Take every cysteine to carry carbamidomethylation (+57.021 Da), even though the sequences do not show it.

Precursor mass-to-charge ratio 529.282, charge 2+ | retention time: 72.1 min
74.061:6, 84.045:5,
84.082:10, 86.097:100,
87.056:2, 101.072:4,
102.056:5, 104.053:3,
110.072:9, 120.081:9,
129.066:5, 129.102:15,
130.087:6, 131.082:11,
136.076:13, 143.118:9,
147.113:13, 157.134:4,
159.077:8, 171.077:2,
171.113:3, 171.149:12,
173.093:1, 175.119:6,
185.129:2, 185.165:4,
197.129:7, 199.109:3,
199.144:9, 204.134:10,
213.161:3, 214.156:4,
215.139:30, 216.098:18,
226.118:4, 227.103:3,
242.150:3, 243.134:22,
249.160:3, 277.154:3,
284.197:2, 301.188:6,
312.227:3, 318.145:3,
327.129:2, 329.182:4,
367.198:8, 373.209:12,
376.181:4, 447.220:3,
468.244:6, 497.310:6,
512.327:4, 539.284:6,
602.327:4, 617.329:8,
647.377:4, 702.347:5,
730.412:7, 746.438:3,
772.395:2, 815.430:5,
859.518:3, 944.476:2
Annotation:
147.113 y1
204.134 y2
367.198 y3
468.244 y4
539.284 y5
702.347 y6
815.430 y7
944.476 y8
243.134 b2
129.102 y1-H2O
130.087 y1-NH3
215.139 a2
173.093 AT internal
249.160 LY-CO internal
277.154 LY internal
74.061 T immonium
84.045 E-H2O immonium
84.082 K-NH3 immonium
86.097 L/I immonium
102.056 E immonium
136.076 Y immonium
Best candidate: IELYATYGK
Estimated confidence: 0.99
Elemental formula: C50H76N10O15
Monoisotopic mass: 1056.5492 Da
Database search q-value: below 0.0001
Neutral mass: 1056.549 Da
Order not fixed by the main ion series: none

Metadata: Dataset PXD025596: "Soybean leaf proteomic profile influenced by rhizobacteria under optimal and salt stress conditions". Sample species: Glycine max. Conditions of this sample: material: leaf; setting: growth chamber, vermiculite; time: 28 days after planting. Proteolytic enzyme: trypsin. The peptides were measured on Q Exactive HF.